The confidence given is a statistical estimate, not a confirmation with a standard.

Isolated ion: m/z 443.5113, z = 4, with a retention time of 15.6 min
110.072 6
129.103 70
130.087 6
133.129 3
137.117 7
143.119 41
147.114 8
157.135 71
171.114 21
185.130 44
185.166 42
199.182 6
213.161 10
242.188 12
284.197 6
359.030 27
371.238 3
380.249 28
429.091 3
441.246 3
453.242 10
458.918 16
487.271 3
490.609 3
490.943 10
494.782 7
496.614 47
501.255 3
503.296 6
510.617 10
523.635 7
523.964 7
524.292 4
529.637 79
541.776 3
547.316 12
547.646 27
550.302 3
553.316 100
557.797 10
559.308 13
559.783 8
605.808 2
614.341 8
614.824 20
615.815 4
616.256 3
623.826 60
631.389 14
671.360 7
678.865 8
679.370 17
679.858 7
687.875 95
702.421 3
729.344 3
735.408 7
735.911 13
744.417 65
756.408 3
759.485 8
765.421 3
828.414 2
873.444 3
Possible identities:
1. LAVLKEENDKKRAEK, 0.99
Mods: none
Chemical formula: C76H135N23O25
Explained intensity: 80%
Observed mass: 1770.016 Da
Explained peaks:
ion	m/z
y1-18	129.103
y1-17	130.087
internal-AV-28	143.119
y1	147.114
a2	157.135
internal-AV	171.114
b2	185.130
internal-VL-28	185.166
internal-VL	213.161
internal-LK	242.188
b3	284.197
y6-18^2	371.238
y6^2	380.249
y11^3	458.918
y8^2	494.782
y12^3	496.614
y4	503.296
y13^3	529.637
y9-18^2	550.302
y14^3	553.316
y9^2	559.308
y10-18^2	614.824
y10^2	623.826
y5	631.389
y11-18^2	678.865
y11^2	687.875
y12-18^2	735.408
y12-17^2	735.911
y12^2	744.417
y6	759.485

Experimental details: Sample: Homo sapiens. The sample: extract: whole proteome; method: triplex SILAC (light/medium/heavy), basic reversed-phase fractionation, Q Exactive; silac mix: light DMSO, medium lenalidomide 1 uM, heavy lenalidomide 10 uM; fraction: 20. The digestion used trypsin. Fragmentation was done with HCD.